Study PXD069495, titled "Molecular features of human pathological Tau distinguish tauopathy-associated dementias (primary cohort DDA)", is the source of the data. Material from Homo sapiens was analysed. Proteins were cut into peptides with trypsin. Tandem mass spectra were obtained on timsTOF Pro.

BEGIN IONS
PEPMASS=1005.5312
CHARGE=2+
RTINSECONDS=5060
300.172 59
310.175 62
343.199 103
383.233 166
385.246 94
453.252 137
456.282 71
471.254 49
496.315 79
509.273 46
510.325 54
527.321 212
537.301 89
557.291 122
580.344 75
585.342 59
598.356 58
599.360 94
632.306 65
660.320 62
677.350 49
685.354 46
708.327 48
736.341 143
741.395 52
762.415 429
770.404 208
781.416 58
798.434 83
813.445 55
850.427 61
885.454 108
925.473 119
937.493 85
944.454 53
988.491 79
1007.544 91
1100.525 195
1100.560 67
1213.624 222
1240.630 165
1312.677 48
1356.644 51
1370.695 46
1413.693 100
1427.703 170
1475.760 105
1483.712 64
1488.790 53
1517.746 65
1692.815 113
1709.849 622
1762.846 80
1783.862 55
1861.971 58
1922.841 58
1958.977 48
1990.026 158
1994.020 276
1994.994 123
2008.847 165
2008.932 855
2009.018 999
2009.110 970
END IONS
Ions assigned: 310.175 -> y(2), 537.301 -> y(5), 762.415 -> y(8), 925.473 -> y(9), 1240.630 -> y(12), 1483.712 -> y(15), 385.246 -> b(4), 456.282 -> b(5), 527.321 -> b(6), 598.356 -> b(7), 770.404 -> b(9), 580.344 -> b(7)-H2O
Match: LSLAAAAGDPFAYPGAGGLYK (prob. 90%)
Precursor error: +10.9 ppm
Intensity explained: 17%
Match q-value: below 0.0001
From protein: SRC kinase signaling inhibitor 1 (SRCIN1, Q9C0H9)
Protein positions: 408-428
Protein's organism: Homo sapiens
Order not shown by the fragments: L1-A4, G8-D9, P10-A12, P14-A16, G17-L19, Y20-K21